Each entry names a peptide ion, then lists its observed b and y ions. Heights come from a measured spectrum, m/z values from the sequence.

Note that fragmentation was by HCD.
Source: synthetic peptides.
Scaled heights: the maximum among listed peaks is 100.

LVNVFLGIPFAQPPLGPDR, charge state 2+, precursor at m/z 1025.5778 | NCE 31
175.119 6 y1
213.160 8 b2
327.203 23 b3
387.199 2 y3
426.271 8 b4
444.220 8 y4
557.304 2 y5
573.340 4 b5
654.357 2 y6
654.359 2 y12^2
686.424 2 b6
743.445 7 b7
751.410 28 y7
856.529 3 b8
879.468 2 y8
950.505 4 y9
1097.574 2 y10
1194.627 100 y11
1307.711 5 y12
1364.732 24 y13
1477.816 10 y14
1624.885 7 y15
1723.953 1 y16

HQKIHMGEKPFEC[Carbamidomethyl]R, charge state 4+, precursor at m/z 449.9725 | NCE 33
175.119 20 y1
266.125 19 b2
322.685 25 b5^2
335.150 38 y2
354.660 31 y5^2
388.205 9 b6^2
394.220 7 b3
396.210 6 b10^3
416.716 3 b7^2
418.708 8 y6^2
430.862 7 y10^3
464.192 41 y3
481.237 9 b8^2
507.304 10 b4
511.255 3 y12^3
511.740 11 y8^2
545.285 18 b9^2
577.260 18 y9^2
593.811 1 b10^2
611.261 60 y4
644.363 4 b5
645.790 7 y10^2
702.332 3 y11^2
708.313 100 y5
836.408 6 y6
961.467 2 b8
1022.472 8 y8
1153.513 2 y9

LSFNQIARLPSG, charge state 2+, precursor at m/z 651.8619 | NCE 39
163.071 4 y2
201.123 26 b2
260.124 77 y3
348.192 2 b3
373.208 11 y4
462.235 8 b4
465.761 2 b8^2
529.309 29 y5
590.293 7 b5
600.346 100 y6
703.377 2 b6
713.430 68 y7
841.489 37 y8
930.516 21 b8
955.532 41 y9
1043.600 3 b9
1102.600 13 y10
1189.632 15 y11